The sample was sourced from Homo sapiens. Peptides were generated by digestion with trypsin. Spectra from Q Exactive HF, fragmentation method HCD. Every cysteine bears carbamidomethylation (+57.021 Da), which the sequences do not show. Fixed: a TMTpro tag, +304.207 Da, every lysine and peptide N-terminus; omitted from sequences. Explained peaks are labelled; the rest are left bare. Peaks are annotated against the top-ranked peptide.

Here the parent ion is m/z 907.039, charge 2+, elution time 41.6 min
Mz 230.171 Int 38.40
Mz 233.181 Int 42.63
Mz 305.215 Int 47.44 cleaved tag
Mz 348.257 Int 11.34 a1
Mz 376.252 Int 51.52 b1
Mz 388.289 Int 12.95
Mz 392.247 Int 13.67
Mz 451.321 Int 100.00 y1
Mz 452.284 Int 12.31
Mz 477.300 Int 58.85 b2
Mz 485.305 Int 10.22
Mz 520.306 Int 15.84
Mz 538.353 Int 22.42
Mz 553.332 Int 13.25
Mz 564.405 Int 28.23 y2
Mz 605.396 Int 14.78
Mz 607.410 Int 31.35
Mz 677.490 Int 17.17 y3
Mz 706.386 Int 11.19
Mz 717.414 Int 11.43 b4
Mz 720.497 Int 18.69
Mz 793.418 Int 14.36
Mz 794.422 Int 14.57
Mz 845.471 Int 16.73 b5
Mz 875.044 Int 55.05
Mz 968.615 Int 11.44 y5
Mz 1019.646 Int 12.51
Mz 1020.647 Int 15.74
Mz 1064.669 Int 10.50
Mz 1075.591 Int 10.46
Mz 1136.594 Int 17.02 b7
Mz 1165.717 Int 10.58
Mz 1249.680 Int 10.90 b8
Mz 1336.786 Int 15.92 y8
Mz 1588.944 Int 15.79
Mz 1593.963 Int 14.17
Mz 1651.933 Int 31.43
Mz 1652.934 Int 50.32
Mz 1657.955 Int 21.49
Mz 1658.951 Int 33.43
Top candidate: ATPE(+14.02)QYQILK
Probability: 90%
PTMs: methylation on E4 | Explained intensity: 41% | Cleavages seen: 7 of 9 | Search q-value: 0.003 | Protein: Farnesyl pyrophosphate synthase (FDPS, P14324) | Residues: 344-353 | Protein's organism: Homo sapiens | Measured neutral mass: 1812.063 Da | Order not fixed by the main ion series: P3-E4, Y6-Q7